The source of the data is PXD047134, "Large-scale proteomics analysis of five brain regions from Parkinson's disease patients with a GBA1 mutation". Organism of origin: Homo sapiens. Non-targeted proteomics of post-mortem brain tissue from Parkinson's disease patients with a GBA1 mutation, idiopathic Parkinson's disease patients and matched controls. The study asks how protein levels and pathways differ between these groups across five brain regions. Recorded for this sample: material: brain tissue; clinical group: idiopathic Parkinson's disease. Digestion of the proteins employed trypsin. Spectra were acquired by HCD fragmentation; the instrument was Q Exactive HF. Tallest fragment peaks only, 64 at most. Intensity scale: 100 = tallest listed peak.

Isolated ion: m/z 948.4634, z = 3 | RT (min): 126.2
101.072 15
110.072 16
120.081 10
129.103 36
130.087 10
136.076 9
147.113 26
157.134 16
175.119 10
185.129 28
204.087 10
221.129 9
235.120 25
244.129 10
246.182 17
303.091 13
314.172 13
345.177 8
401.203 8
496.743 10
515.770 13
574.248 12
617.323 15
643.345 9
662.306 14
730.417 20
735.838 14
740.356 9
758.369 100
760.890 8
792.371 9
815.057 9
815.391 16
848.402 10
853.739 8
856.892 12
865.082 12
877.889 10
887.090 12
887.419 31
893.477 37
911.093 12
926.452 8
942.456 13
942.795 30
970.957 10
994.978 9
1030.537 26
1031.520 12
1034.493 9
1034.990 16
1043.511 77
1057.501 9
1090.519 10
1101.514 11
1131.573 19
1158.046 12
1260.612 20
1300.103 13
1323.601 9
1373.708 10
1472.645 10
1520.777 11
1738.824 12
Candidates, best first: {"LATDKNDPHLCDFIETHYLNEQVK": 0.99}
PTMs: none
Elemental formula: C125H191N33O41S
Monoisotopic mass: 2842.3596 Da
Precursor error: +3.1 ppm
Intensity explained: 81%
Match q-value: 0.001
Protein: Ferritin heavy chain (FTH1, P02794)
Position in protein: 121-144
Peak identities: 147.11 is y1 +K | 246.18 is y2 +V | 617.32 is y5 +NEQ | 730.42 is y6 +L | 893.48 is y7 +Y | 1030.54 is y8 +H | 515.77 is y8(2+) | 1131.57 is y9 +T | 1260.61 is y10 +E | 1373.71 is y11 +I | 1520.78 is y12 +F | 760.89 is y12(2+) | 1738.82 is y14 +CD | 926.45 is y15(2+) +L | 994.98 is y16(2+) +H | 1043.51 is y17(2+) +P | 1158.05 is y19(2+) +ND | 887.09 is y22(3+) +TDK | 185.13 is b2 +LA | 401.20 is b4 +TD | 643.35 is b6 +KN | 758.37 is b7 +D | 496.74 is b9(2+) +PH | 1323.60 is b12 +LCD | 662.31 is b12(2+) | 735.84 is b13(2+) +F | 792.37 is b14(2+) +I | 856.89 is b15(2+) +E | 1057.50 is b18(2+) +THY | 129.10 is y1-18 | 130.09 is y1-17 | 1034.49 is y17-18(2+) | 1034.99 is y17-17(2+) | 740.36 is b7-18 | 848.40 is b15-17(2+) | 157.13 is a2 | 942.46 is precursor-18(3+) | 942.80 is precursor-17(3+) | 235.12 is internal-PH | 244.13 is internal-DK | 345.18 is internal-TDK | 101.07 is Imm-Q | 110.07 is Imm-H | 120.08 is Imm-F | 136.08 is Imm-Y | 887.42 is y22(3+) isotope